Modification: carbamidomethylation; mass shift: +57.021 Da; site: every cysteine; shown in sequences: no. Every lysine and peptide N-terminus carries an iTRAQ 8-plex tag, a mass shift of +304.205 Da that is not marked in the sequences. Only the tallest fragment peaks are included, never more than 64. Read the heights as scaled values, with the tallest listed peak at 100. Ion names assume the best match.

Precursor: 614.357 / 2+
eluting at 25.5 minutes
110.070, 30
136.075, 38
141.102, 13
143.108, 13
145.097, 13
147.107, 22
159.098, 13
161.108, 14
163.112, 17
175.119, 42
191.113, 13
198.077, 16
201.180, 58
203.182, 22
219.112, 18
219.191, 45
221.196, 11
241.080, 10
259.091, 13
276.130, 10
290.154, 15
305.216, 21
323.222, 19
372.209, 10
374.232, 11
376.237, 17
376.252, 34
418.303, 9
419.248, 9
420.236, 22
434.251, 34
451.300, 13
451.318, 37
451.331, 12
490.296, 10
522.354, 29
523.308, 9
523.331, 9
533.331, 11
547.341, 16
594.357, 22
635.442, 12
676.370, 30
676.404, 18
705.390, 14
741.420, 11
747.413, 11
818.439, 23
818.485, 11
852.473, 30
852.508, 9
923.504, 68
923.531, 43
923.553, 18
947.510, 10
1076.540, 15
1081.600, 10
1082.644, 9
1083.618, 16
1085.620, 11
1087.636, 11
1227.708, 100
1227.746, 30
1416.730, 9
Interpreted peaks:
| m/z | ion |
|---|---|
| 175.12 | y(1) +R |
| 705.39 | y(6) |
| 852.47 | y(7) +F |
| 376.25 | b(1) +A |
| 523.31 | b(2) +F |
| 594.36 | b(3) +A |
| 741.42 | b(4) +F |
| 1227.71 | parent |
First choice: AFAFQLAR
Reliability: very likely
Other candidates: n/a
Modifications: only the fixed ones
Elemental formula: C51[13C]7H90N15[15N]O13
Explained intensity: 20%
Backbone bonds with an ion: 5 of 7
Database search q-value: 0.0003

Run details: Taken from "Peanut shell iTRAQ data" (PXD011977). Sample species: Arachis hypogaea. Conditions of this sample: run type: fraction series; material: shell; extract: high-pH reversed-phase peptide fraction; itraq channels: mixed treatment conditions. Enzyme used for proteolysis: trypsin. Acquired on TripleTOF 5600.